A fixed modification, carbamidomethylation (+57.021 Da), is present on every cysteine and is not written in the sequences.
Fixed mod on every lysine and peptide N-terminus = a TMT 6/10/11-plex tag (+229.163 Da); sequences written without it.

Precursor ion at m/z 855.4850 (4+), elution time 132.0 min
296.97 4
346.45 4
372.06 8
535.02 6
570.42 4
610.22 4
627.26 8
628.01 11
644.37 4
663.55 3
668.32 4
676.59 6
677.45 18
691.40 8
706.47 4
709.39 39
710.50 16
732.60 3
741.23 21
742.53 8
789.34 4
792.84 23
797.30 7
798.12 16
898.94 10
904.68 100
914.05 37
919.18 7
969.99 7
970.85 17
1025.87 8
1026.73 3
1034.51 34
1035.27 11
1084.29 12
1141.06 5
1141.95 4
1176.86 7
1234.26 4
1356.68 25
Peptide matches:
1. AAHTVPFDANVQILEGDALITVGDKPIR | strong, 90%
Modified residues: only the fixed ones
Elemental formula: C148[13C]8H254N38[15N]2O45
Share of listed intensity explained: 36%
Bond coverage: 10 of 27
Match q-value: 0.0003
Source protein: Cytoplasmic dynein 2 heavy chain 1 (PAPYR_7168, A0ABQ8UDJ7)
Location: 60-87
Neutral mass: 3417.911 Da
Residues the ladder does not order: A1-T4, P6-D8, I13-E15, G16-D17, A18-D24, K25-R28
Annotation:
709.39  b5
1034.51  y17++
792.84  y13++
741.23  b12++
710.50  b5 isotope
742.53  y4
372.06  b2 or y4++
627.26  b10++
691.40  b5-H2O
969.99  y16++
535.02  b8++
570.42  b9++
706.47  y11++
610.22  b4

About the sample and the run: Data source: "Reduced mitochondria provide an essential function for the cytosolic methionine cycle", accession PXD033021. The sample material stems from Paratrimastix pyriformis. Cleavage enzyme: trypsin. The fragmentation method was CID, and the measurements were made on Orbitrap Fusion. The fragment scans are low resolution (about ±0.5 m/z).